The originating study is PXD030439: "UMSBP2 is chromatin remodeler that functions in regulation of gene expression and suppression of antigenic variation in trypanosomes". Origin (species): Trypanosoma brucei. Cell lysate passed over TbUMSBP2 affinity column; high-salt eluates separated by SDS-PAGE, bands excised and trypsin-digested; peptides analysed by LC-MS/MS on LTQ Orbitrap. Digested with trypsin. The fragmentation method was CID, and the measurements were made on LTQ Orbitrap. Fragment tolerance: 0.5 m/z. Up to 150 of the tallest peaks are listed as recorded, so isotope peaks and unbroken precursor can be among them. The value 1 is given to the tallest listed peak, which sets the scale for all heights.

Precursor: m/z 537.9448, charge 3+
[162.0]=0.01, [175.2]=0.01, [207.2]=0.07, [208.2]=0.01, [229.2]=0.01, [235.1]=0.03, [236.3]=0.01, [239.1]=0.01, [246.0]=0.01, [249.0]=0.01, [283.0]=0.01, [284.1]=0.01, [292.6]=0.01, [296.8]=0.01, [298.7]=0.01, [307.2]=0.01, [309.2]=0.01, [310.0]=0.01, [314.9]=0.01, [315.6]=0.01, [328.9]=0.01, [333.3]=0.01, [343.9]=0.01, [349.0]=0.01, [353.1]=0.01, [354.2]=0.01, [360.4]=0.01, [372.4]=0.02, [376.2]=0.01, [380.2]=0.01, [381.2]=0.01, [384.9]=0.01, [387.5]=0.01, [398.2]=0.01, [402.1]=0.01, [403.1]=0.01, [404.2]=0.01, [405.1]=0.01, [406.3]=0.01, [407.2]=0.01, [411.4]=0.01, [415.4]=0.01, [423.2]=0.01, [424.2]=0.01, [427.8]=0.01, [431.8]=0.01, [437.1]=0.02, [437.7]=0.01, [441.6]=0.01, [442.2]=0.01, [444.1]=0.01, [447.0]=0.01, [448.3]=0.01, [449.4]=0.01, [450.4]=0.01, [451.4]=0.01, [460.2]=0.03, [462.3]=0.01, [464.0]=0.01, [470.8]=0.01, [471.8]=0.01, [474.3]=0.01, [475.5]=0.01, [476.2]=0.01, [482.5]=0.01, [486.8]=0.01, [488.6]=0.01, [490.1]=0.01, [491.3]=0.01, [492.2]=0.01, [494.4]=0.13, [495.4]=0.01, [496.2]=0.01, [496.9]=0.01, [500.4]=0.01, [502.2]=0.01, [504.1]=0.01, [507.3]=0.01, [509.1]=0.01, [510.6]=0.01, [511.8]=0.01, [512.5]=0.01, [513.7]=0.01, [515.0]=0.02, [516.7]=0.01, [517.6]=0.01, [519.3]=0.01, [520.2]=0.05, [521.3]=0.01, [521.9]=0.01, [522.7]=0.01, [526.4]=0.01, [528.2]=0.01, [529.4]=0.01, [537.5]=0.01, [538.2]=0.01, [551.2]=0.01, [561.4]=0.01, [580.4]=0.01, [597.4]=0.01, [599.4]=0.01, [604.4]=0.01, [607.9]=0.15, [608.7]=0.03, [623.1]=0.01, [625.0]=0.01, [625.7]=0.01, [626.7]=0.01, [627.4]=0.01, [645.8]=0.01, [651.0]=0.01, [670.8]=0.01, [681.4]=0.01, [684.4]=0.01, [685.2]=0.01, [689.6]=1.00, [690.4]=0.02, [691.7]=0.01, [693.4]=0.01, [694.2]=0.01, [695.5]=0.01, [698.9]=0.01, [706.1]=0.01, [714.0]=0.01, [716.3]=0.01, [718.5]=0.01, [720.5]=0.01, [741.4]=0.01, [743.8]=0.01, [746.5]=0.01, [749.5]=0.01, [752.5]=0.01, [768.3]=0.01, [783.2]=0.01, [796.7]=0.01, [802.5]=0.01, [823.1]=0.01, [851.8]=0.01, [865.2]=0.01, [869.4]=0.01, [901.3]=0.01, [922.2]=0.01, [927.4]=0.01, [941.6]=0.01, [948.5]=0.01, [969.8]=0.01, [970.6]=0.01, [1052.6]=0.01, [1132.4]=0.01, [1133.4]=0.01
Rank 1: SFYNIDELRVEAR
How sure: 99%
Theoretical neutral mass: 1610.8053 Da; Share of listed intensity explained: 65%; Bond coverage: 3 of 12; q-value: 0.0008; Observed mass: 1610.813 Da
What each peak is:
a2: 207.2
b2: 235.1
y11+++: 460.2
y8++: 494.4
y10++: 607.9
y11++: 689.6